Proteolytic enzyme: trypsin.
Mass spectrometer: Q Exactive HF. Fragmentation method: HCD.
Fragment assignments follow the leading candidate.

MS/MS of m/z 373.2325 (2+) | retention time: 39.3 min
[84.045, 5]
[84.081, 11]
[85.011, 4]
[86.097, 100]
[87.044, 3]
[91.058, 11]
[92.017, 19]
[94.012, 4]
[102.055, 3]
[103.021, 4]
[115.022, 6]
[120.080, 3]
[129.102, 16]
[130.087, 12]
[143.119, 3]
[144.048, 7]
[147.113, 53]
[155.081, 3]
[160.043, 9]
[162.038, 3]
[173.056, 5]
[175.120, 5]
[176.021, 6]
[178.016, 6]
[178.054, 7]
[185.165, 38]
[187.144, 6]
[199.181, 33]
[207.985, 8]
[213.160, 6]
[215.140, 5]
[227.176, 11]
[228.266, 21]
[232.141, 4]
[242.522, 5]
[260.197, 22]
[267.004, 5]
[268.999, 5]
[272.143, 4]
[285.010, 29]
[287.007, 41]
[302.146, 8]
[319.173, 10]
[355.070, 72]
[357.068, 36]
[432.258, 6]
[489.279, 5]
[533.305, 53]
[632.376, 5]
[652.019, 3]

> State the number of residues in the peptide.
It has 7 residues.

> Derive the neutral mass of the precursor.
744.450 Da, calculated as (m/z − 1.00728) × 2.

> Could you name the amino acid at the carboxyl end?
Residue: arginine (R).

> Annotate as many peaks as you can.
175.120 [y1 +R]; 232.141 [y2 +G]; 319.173 [y3 +S]; 432.258 [y4 +L]; 533.305 [y5 +T]; 632.376 [y6 +V]; 213.160 [b2 +LV]; 302.146 [y3-NH3]; 185.165 [a2]; 86.097 [imm. L/I]

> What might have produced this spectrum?
LVTLSGR
Chance of being right: 0.99